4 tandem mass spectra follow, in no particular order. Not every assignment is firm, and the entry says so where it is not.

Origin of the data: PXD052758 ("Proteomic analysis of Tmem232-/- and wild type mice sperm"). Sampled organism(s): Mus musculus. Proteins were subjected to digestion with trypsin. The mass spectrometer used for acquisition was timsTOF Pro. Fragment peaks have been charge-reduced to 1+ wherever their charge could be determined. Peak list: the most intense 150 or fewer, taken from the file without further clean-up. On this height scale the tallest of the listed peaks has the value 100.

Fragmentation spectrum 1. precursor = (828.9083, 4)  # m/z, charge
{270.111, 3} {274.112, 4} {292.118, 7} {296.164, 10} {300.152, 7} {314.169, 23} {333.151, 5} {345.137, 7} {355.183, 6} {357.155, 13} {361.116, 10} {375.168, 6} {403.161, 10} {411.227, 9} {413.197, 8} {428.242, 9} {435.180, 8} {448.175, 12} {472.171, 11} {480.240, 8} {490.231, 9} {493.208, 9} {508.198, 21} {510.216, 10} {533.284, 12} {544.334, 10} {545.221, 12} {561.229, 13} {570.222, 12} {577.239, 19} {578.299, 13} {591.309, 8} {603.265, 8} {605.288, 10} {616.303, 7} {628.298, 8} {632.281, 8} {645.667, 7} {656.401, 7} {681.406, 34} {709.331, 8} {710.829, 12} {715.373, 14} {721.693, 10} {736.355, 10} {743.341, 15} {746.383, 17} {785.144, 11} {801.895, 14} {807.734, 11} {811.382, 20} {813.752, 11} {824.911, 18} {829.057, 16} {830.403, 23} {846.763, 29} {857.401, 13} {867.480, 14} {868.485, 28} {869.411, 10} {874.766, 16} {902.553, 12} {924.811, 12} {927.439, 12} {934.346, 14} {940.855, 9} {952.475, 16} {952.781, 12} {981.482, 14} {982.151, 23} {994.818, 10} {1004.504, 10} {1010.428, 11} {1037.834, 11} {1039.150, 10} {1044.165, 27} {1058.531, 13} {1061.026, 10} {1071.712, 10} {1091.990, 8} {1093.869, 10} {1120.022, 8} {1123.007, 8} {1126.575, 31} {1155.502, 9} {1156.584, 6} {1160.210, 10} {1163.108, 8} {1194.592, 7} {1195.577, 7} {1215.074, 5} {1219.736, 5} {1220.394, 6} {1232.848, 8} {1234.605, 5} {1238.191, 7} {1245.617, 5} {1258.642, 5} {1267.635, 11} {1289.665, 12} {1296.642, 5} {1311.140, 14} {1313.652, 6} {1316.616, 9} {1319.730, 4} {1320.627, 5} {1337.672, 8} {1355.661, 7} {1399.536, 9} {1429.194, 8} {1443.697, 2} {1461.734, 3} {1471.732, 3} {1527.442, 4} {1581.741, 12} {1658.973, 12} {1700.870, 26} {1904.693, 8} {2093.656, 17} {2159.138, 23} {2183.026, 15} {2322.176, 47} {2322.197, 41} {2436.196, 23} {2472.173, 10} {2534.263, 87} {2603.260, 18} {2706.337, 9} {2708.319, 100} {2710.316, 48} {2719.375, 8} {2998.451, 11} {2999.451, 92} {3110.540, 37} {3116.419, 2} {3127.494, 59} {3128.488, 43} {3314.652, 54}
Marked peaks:
* 681.406 = y6
* 867.480 = y7
* 1126.575 = y9
* 1289.665 = y10
* 801.895 = y13(2+)
* 2159.138 = y18
* 2322.176 = y19
* 2534.263 = y21
* 1267.635 = y21(2+)
* 1311.140 = y22(2+)
* 2708.319 = y23
* 952.475 = y24(3+)
* 1471.732 = y25(2+)
* 981.482 = y25(3+)
* 2999.451 = y26
* 314.169 = b3
* 605.288 = b6
* 1316.616 = b23(2+)
* 1258.642 = y21-H2O(2+)
* 2603.260 = y22-H2O
* 3110.540 = y27-H2O
* 296.164 = b3-H2O
* 1215.074 = b22-NH3(2+)
* 411.227 = internal PELA
Likeliest peptide: ALEGSFSSPN[+0.9840]YPKPHPELAYC[+57.0215]VWHIQVGK
Certainty: favoured, 75%
Other candidates: another sequence or form (outside chance, 25%)

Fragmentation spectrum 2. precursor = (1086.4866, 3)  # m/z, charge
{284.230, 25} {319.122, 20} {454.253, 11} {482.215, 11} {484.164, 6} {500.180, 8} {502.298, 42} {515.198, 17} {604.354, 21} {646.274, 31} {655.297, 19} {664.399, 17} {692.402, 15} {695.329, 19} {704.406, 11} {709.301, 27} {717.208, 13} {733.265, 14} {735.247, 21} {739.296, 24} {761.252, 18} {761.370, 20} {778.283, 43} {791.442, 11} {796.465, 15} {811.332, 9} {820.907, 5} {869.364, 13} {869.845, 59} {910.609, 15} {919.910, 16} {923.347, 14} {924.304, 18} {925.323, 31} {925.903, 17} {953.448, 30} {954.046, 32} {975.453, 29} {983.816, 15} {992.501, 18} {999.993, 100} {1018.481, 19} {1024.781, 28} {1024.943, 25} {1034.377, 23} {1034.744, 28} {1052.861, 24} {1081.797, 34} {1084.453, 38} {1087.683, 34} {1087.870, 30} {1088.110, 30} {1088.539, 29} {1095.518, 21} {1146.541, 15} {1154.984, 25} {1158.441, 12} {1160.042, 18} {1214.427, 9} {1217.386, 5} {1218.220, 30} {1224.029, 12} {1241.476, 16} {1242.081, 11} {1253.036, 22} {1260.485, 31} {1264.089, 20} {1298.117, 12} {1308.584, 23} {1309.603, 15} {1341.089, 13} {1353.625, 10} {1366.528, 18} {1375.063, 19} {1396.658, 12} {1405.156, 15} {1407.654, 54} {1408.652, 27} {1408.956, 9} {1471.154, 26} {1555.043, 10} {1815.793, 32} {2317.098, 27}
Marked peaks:
* 502.298 = y4
* 1308.584 = y11
* 1407.654 = y12
* 2317.098 = y21
* 1405.156 = y25(2+)
* 778.283 = b7
* 695.329 = y12-H2O(2+)
* 761.252 = b7-NH3
* 923.347 = b8-H2O
* 1408.652 = y12 isotope
Likeliest peptide: DAMMSQNYSETPGPEVIVNN[+0.9840]QC[+57.0215]STTNLQK
Certainty: uncertain, 40%
Other candidates: DAMMSQNYSETPGPEVIVN[+0.9840]NQC[+57.0215]STTNLQK (outside chance, 35%); DAMMSQNYSETPGPEVIVNNQ[+0.9840]C[+57.0215]STTNLQK (outside chance, 10%)
The site of the modification is ambiguous.
Species: Mus musculus

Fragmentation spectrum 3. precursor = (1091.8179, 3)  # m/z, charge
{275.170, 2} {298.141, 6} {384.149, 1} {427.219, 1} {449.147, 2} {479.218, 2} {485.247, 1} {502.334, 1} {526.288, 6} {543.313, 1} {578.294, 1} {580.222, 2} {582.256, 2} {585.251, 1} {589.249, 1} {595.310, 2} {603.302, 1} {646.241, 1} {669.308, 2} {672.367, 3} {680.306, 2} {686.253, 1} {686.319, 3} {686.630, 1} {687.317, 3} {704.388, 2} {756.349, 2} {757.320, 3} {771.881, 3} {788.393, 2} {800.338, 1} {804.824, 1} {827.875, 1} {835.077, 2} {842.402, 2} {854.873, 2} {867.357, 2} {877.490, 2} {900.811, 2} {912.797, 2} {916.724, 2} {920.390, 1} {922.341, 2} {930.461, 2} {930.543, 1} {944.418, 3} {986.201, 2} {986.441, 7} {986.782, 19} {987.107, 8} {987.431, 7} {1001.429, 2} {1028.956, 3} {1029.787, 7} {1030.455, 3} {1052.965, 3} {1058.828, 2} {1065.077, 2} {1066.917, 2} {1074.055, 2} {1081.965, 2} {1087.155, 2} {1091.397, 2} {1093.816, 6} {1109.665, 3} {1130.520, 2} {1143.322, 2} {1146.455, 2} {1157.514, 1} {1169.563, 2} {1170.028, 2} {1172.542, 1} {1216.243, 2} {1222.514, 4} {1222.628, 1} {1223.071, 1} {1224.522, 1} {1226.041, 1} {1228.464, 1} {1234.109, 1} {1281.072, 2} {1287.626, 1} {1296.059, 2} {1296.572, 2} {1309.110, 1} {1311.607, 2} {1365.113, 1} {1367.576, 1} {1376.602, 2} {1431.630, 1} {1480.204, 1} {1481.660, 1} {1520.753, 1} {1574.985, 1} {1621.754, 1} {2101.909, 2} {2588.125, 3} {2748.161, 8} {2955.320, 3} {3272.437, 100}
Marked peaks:
* 582.256 = y4
* 854.873 = y14(2+)
* 2101.909 = y17
* 986.441 = y25(3+)
* 526.288 = b5
* 686.319 = b6
* 944.418 = b9
* 298.141 = b3-H2O
* 1224.522 = b22-NH3(2+)
* 3272.437 = prec
* 687.317 = b6 isotope
* 986.782 = y25(3+) isotope
Likeliest peptide: VSEPIC[+57.0215]GSNQVTYEGEC[+57.0215]HLC[+57.0215]SGILYEDR as its M+1 isotope
Certainty: outside chance, 30%
Other candidates: VSEPIC[+57.0215]GSNQ[+0.9840]VTYEGEC[+57.0215]HLC[+57.0215]SGILYEDR (outside chance, 20%); VSEPIC[+57.0215]GSN[+0.9840]QVTYEGEC[+57.0215]HLC[+57.0215]SGILYEDR (outside chance, 5%); another sequence or form (uncertain, 45%)

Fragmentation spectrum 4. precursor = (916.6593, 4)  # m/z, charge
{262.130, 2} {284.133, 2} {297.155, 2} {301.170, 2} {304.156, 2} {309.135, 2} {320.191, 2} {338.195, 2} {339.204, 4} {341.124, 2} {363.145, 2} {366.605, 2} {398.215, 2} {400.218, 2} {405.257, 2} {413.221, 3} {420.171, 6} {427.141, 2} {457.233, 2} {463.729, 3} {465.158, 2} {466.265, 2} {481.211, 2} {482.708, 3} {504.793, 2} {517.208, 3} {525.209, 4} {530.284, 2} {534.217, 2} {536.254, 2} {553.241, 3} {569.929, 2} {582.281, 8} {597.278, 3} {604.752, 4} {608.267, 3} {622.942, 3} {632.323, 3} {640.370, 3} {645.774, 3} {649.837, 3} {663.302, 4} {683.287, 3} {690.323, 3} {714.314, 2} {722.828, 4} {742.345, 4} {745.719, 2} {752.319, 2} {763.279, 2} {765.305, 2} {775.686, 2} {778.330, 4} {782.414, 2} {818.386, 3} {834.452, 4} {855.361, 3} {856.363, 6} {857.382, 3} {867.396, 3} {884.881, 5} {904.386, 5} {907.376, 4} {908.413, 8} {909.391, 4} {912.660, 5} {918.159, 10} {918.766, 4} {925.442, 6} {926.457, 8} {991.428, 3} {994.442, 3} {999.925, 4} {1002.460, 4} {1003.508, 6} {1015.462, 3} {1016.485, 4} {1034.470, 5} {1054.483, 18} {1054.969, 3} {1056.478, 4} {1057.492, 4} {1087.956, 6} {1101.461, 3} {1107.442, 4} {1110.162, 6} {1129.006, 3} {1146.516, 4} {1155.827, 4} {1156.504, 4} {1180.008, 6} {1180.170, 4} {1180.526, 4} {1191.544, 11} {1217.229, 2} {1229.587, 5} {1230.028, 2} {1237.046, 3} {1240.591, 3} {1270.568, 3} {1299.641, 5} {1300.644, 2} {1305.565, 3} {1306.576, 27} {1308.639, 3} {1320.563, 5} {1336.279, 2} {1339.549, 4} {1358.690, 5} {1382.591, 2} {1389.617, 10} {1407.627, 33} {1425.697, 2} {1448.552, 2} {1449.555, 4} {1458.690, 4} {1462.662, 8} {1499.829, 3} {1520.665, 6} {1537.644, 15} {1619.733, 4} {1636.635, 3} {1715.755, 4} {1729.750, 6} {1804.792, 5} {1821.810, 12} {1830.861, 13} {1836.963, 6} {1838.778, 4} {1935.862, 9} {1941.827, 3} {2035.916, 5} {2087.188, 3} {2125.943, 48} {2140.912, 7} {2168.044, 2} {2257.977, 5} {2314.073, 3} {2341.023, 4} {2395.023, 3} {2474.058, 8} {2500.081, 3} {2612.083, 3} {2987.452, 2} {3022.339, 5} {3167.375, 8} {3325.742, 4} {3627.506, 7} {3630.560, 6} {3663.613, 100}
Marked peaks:
* 663.302 = y5
* 778.330 = y6
* 907.376 = y7
* 1448.552 = y12
* 1729.750 = y15
* 2125.943 = y19
* 1129.006 = y20(2+)
* 1237.046 = y22(2+)
* 1305.565 = y23(2+)
* 3167.375 = y28
* 1056.478 = y28(3+)
* 925.442 = b8
* 1054.483 = b9
* 1191.544 = b10
* 1306.576 = b11
* 1407.627 = b12
* 1821.810 = b16
* 1016.485 = b18(2+)
* 856.363 = y15-H2O(2+)
* 1054.969 = y19-NH3(2+)
* 2341.023 = y21-NH3
* 908.413 = b8-NH3
* 1389.617 = b12-H2O
* 1520.665 = b13-H2O
* 1804.792 = b16-NH3
* 1320.563 = b24-H2O(2+)
* 3663.613 = prec
* 517.208 = internal QEVC[+57.0215]
Likeliest peptide: KAHC[+57.0215]LSEVEHDTMPADLPAIAADFVEDQEVC[+57.0215]K with a calcium ion in place of two protons (+37.947 Da); the site is not settled
Certainty: uncertain, 40%
Other candidates: another sequence or form (uncertain, 60%)